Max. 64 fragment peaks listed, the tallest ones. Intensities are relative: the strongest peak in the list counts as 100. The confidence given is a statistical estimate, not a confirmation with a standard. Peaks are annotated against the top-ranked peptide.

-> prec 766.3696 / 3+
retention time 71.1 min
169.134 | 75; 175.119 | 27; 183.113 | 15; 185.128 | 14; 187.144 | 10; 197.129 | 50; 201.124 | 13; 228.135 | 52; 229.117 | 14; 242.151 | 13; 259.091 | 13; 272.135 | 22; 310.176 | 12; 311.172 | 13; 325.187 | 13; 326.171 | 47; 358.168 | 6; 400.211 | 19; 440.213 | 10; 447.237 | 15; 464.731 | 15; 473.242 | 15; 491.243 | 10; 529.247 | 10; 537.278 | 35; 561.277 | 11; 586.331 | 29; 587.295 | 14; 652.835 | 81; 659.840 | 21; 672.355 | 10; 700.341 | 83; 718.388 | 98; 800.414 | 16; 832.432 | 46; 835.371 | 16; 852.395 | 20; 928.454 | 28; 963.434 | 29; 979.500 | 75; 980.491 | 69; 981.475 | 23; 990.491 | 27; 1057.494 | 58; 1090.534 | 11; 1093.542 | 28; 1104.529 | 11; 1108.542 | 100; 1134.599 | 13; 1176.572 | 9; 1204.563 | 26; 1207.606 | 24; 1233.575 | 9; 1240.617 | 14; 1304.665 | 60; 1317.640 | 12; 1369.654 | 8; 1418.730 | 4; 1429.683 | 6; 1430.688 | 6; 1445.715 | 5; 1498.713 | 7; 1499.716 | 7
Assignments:
- b2+, 272.135
- y2+, 310.176
- b7++, 400.211
- y3+, 447.237
- b8++, 464.731
- b9++, 529.247
- b5+, 537.278
- y4+, 561.277
- b6+, 700.341
- y6-NH3+, 835.371
- y6+, 852.395
- b8+, 928.454
- y7-NH3+, 963.434
- b9+, 1057.494
- y8+, 1093.542
- a10+, 1176.572
- b10+, 1204.563
- y9+, 1240.617
- b11+, 1317.640
- y10+, 1369.654
- b12+, 1445.715
- y11+, 1498.713
- y11+ iso1, 1499.716
Hits:
* RDPPAYVEEFLQQYNHYK 99%
Mods: none
Formula: C106H149N27O31
Calculated monoisotopic mass: 2296.0913 Da
Precursor error: -1.9 ppm
Explained intensity: 30%
Bonds covered: 12 of 17
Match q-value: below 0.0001
From protein: Protein SDA1 homolog (Sdad1, Q80UZ2)
Protein positions: 22-39
Species: Mus musculus
Residues whose order the peaks leave open: R1-D2, P3-A5, Q13-Y14, Y17-K18
Further peaks fit a co-eluting peptide: INPVEFNPEFVAR/2 at m/z 766.40, with y1+ 175.119, b2+ 228.135, b3+ 325.187, y6+ 718.388, y7+ 832.432, y8+ 979.500, y9+ 1108.542, y10+ 1207.606, y11+ 1304.665

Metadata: Sample origin: Mus musculus. Recorded for this sample: material: nuclear extract; extract: GFP-trap immunoprecipitate. Enzymatic digestion was performed using trypsin. Tandem mass spectra were obtained on Q Exactive HF-X by means of HCD fragmentation.